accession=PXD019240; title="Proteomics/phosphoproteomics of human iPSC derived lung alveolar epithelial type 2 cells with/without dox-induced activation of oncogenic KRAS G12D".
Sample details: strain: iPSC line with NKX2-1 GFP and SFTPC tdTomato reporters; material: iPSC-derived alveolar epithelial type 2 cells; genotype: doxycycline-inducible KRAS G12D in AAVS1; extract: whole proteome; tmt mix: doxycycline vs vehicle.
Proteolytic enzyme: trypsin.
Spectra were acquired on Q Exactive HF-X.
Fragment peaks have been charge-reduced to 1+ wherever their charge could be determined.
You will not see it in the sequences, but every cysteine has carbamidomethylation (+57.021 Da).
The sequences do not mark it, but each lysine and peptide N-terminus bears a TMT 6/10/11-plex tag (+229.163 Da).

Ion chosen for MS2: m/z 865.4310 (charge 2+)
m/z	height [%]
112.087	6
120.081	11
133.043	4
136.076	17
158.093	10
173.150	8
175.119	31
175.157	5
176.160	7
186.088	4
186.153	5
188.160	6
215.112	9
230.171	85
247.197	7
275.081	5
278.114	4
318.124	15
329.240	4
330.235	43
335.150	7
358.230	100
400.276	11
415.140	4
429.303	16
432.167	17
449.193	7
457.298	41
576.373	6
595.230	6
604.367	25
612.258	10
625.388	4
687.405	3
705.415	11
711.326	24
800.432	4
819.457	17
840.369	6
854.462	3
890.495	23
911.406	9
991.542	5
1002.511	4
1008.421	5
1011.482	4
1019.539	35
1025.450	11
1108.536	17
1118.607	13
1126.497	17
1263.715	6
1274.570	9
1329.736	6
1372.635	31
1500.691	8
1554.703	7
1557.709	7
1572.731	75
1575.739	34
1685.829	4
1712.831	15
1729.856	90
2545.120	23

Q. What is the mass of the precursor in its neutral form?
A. In daltons, 1728.847, from (m/z − 1.00728) × 2.

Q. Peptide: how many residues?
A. 12 residues in total.

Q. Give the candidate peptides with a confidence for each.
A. QVFTNAEVYNCR 0.99

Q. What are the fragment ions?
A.
358.230	b1
1729.856	precursor
230.171	intact tag
330.235	a1
457.298	b2
1019.539	b7
175.119	y1
1372.635	y11
604.367	b3
711.326	y5
890.495	b6
432.167	y3-NH3
1126.497	y9
136.076	imm Y
819.457	b5
429.303	a2
318.124	y2-NH3
1118.607	b8
120.081	imm F
705.415	b4
1025.450	y8
612.258	y4
158.093	y1-NH3
911.406	y7
335.150	y2
449.193	y3
840.369	y6
576.373	a3
595.230	y4-NH3
112.087	imm R-NH3
1008.421	y8-NH3
991.542	a7
275.081	internal-NC
1002.511	b7-NH3
186.088	internal-NA
133.043	imm C(cam)
278.114	internal-YN
687.405	b4-H2O

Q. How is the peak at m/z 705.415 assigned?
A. The peak at m/z 705.415 is b4: the first 4 residues (QVFT), charge 1+.